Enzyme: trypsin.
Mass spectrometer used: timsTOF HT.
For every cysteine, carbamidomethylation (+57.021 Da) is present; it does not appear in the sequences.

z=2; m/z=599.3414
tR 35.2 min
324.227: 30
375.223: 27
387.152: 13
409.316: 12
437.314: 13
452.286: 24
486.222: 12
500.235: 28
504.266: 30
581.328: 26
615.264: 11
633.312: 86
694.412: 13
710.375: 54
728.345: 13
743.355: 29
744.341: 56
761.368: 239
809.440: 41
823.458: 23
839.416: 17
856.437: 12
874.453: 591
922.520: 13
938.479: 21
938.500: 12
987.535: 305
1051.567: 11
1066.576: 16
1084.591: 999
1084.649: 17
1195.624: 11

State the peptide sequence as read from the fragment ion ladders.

A neutral mass of 1196.668 Da follows from the precursor at m/z 599.3414 with charge 2+.

y ions read from the C-terminal end; the starting point is water plus a proton (19.018):
y 375.223: +356.205 = a gap, not read here
y 504.266: +129.043 = E
y 633.312: +129.046 = E
y 761.368: +128.056 = Q
y 874.453: +113.085 = L/I
y 987.535: +113.082 = L/I
y 1084.591: +97.056 = P
End of the y ladder to MH+: 113.08 = L/I

The b-ion series, read from the N-terminus, with a start of 1.007 (one proton):
b 324.227: +323.220 = a gap, not read here
b 437.314: +113.087 = L/I
b 694.412: +257.098 = a gap that may be A + W, or C(+57.02) + P, or E + Q (this step gives no order)
b 823.458: +129.046 = E
b 922.520: +99.062 = V
b 1051.567: +129.047 = E
What remains between the final b ion and the whole peptide (MH+, less water)? 128.10 = K

We match the spectrum to IPIIQEEVEK, calculated mass 1196.665 Da. Telling L from I takes more than these masses.

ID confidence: almost certain
Interpreted peaks:
m/z 1084.591: y9
m/z 874.453: y7
m/z 987.535: y8
m/z 761.368: y6
m/z 633.312: y5
m/z 744.341: y6-NH3
m/z 710.375: internal PIIQEE
m/z 324.227: b3
m/z 504.266: y4
m/z 743.355: y6-H2O
m/z 500.235: internal IQEE
m/z 375.223: y3
m/z 581.328: internal PIIQE
m/z 452.286: internal PIIQ
m/z 823.458: b7
m/z 1066.576: y9-H2O
m/z 922.520: b8
m/z 437.314: b4
m/z 387.152: internal QEE
m/z 694.412: b6
m/z 409.316: a4
m/z 856.437: y7-H2O
m/z 486.222: internal QEEV
m/z 1051.567: b9